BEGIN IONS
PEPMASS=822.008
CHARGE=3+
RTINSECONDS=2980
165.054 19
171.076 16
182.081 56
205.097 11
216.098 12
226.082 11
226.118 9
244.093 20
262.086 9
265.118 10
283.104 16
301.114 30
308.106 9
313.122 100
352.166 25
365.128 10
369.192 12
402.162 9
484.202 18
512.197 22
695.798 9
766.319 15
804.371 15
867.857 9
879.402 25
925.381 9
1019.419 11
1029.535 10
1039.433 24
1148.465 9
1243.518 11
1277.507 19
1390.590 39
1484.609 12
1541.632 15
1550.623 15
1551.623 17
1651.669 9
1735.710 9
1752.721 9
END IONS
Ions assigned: 182.08: y1; 313.12: y2; 205.10: b2; 352.17: b3; 512.20: b4; 1019.42: b9; 1148.47: b10; 1277.51: b11; 1390.59: b12; 695.80: b12^2; 1550.62: b13; 1651.67: b14; 1752.72: b15; 867.86: b15-H2O^2; 484.20: a4; 216.10: int(TN); 226.08: int(NE-H2O); 244.09: int(NE); 262.09: int(C(+57.02)T); 283.10: int(NEG-H2O); 301.11: int(NEG); 308.11: int(FC(+57.02)); 365.13: int(GFC(+57.02)); 402.16: int(TNEG); 1551.62: b13 iso1
Likeliest peptide: FGFC(+57.02)PMAAHEEIC(+57.02)TTNEGVMY
Confidence in the match: almost certain
Modified residues: carbamidomethylation on C4 and carbamidomethylation on C13
Formula: C106H154N26O34S4
Protein match: Fibronectin (FN1, P02751)
Residues: 458-478
Organism: Homo sapiens
Measured neutral mass: 2463.002 Da
Order not fixed by the main ion series: F1-G2, P5-H9, N16-V19

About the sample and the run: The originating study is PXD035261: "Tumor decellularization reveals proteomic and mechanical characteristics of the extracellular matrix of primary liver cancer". The biological source of the sample is Homo sapiens. Proteolytic enzyme: trypsin. Acquisition details: instrument Orbitrap Fusion Lumos, fragmentation HCD.